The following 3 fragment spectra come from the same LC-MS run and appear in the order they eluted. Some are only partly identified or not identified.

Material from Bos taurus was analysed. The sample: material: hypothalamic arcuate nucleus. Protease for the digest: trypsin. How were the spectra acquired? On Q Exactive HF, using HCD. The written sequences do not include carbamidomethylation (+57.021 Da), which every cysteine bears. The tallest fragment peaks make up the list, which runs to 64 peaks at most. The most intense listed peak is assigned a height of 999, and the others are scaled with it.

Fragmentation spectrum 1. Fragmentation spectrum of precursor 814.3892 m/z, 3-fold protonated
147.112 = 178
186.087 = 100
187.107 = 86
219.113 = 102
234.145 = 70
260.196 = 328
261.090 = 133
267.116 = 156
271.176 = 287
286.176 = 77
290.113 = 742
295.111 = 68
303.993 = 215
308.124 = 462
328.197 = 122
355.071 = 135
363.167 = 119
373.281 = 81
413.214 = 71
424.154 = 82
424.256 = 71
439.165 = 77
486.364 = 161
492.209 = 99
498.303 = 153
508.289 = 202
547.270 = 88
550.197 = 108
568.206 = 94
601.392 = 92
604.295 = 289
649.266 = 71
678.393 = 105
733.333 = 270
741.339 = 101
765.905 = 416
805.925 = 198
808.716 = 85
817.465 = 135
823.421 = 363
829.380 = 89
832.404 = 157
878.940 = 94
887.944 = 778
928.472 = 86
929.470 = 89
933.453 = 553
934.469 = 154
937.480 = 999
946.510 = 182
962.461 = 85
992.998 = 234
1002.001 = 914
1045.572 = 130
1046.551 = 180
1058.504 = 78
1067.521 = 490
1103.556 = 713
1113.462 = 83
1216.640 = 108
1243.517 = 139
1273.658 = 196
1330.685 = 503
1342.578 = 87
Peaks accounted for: y1 +K 147.112; y2 +L 260.196; y3 +I 373.281; y4 +L 486.364; y5 +D 601.392; y7 +TD 817.465; y8 +E 946.510; y9 +V 1045.572; y13(2+) 765.905; y14(2+) +D 823.421; y15(2+) +E 887.944; y16(2+) +V 937.480; y17(2+) +E 1002.001; y18(2+) +M 1067.521; b3 +GSY 308.124; b4 +M 439.165; b5 +E 568.206; y15-H2O(2+) 878.940; y16-H2O(2+) 928.472; y17-H2O(2+) 992.998; y18-H2O(2+) 1058.504; b3-H2O 290.113; b5-H2O 550.197; b6-H2O 649.266; prec-NH3(3+) 808.716; int(ME) 261.090; int(YM-CO) 267.116; int(YM) 295.111; int(YME) 424.154
Leading candidate: GSYMEVEDNRSQVETDDLILK (0.99)

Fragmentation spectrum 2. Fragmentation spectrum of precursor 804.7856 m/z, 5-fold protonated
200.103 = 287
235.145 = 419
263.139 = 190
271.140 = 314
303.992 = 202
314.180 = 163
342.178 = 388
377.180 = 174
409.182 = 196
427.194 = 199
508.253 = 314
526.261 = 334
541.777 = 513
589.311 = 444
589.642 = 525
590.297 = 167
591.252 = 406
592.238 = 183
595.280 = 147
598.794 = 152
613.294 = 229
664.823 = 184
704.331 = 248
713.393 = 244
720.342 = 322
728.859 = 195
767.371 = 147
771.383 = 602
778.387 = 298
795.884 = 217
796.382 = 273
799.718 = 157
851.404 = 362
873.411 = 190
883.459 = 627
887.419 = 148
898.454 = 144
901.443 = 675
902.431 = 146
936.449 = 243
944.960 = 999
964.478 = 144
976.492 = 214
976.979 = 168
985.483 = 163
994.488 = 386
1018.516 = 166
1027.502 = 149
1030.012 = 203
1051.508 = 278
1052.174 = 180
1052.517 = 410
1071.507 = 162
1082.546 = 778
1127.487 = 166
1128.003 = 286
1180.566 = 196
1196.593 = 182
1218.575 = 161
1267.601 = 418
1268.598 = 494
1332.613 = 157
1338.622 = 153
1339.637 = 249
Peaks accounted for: y7 713.393; y12(2+) 664.823; y13(2+) +Q 728.859; y14(2+) +V 778.387; y16(2+) +PL 883.459; y16(3+) 589.311; y18(2+) +GE 976.492; b2 +VY 263.139; b3 +N 377.180; b20(2+) 1127.487; y13-NH3(2+) 720.342; y19-NH3(2+) 1018.516; a2 235.145; y16(3+) isotope 589.642
Leading candidate: VYNLDFNPPHVHGM[Oxidation]DDVTGEPLVQQEDDKPEAVAAR with an M+1 precursor (0.40) or VYNLDFNP[Oxidation]PHVHGMDDVTGEPLVQQEDDKPEAVAAR with an M+1 precursor (0.10) or VYNLDFNPP[Oxidation]HVHGMDDVTGEPLVQQEDDKPEAVAAR with an M+1 precursor (0.10)
These differ only in where the modification sits.

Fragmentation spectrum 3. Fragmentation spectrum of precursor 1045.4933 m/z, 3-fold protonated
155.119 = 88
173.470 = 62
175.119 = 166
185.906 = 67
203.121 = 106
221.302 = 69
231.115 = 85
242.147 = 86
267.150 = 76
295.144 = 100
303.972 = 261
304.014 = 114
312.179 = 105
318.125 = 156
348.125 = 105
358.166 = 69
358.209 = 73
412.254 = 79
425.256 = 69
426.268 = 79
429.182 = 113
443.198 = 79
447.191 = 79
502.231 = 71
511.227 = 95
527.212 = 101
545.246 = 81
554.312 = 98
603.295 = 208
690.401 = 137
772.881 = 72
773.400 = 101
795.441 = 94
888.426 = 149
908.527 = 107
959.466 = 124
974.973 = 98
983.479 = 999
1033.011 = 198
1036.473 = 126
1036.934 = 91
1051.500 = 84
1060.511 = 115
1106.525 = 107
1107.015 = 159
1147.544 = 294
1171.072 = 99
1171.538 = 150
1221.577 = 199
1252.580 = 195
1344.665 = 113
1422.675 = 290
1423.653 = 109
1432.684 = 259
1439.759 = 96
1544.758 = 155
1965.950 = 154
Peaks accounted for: y1 +R 175.119; y2 +H 312.179; y3 +L 425.256; y4 +E 554.312; y6 +LQ 795.441; y7 +L 908.527; y12 1439.759; y17 1965.950; y17(2+) 983.479; y18(2+) +V 1033.011; y19(2+) +M[Oxidation] 1106.525; y20(2+) +E 1171.072; y21(2+) +T 1221.577; b2 +VM 231.115; b4 +SE 447.191; y17-NH3(2+) 974.973; b4-H2O 429.182; a2 203.121; int(MSE) 348.125; int(PGQED) 527.212
Leading candidate: VMSEMLTEM[Oxidation]VPGQEDSSDLELLQELHR with an M+2 precursor (0.99)